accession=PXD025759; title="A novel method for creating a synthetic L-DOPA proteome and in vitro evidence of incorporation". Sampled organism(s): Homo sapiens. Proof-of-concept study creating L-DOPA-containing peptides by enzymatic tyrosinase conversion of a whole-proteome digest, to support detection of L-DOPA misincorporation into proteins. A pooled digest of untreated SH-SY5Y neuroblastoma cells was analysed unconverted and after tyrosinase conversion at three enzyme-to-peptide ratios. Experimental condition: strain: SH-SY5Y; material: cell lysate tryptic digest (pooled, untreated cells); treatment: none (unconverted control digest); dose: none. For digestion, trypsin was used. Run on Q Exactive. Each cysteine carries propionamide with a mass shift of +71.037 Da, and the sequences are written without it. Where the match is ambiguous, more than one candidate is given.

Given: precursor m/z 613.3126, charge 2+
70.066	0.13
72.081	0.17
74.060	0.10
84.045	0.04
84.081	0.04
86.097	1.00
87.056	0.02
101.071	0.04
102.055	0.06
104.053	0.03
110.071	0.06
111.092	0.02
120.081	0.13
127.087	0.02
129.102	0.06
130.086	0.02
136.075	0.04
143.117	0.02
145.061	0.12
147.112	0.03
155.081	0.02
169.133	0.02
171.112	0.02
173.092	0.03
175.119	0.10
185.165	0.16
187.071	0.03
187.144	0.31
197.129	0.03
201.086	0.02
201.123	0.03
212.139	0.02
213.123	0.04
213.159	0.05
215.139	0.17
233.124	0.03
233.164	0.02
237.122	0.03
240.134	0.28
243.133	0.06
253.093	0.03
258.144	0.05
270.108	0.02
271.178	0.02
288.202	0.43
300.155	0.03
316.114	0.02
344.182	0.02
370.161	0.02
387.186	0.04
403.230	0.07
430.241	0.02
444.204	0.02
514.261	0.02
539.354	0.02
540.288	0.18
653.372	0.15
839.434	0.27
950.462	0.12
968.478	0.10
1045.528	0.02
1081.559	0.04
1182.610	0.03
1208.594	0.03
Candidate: (carb)-TLEGELHDLR, fairly confident, 90%
Calculated mass: 1224.6099 Da
Mass error: +0.6 ppm
Bonds covered: 9 of 9
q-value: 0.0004
Protein's organism: Homo sapiens
Order taken from the database: none
Peak labels: {"imm L/I": 86.097, "y(2)": 288.202, "b(2)-H2O": 240.134, "y(7)": 839.434, "y(4)": 540.288, "internal-LE-CO": 215.139, "y(5)": 653.372, "b(1)": 145.061, "y(8)-H2O": 950.462, "y(1)": 175.119, "imm T": 74.060, "y(8)": 968.478, "y(3)": 403.230, "internal-LE": 243.133, "imm E": 102.055, "imm H": 110.071, "b(2)": 258.144, "imm E-H2O": 84.045, "y(9)": 1081.559, "b(3)": 387.186, "internal-HD": 253.093, "internal-EG": 187.071, "internal-LEG": 300.155, "internal-EGE": 316.114, "b(4)": 444.204, "y(2)-NH3": 271.178}